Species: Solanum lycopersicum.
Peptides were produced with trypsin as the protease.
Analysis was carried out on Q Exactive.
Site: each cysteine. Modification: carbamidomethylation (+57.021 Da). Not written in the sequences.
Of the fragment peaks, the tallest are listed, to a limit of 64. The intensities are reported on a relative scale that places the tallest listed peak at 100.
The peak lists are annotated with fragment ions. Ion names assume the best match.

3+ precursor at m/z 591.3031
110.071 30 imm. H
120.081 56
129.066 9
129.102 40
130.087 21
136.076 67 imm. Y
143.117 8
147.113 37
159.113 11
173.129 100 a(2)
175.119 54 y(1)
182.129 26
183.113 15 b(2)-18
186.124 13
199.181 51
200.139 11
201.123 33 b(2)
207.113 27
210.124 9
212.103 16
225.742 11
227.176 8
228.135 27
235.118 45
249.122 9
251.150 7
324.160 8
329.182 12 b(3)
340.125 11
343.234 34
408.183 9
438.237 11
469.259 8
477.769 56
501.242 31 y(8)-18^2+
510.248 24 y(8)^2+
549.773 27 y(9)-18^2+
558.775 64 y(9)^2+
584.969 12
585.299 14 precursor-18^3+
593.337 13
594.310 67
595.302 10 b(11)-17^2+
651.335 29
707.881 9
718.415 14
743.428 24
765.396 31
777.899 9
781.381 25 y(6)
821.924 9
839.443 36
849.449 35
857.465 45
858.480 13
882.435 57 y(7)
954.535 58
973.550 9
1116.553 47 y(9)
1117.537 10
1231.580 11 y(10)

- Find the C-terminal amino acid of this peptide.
  R = arginine.

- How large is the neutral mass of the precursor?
  Applying (m/z − 1.00728) × 3 yields 1770.887 Da.

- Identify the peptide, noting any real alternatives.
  {"SLQVIDPHTSQYVER": "99%"}

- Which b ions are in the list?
  b2 and b3.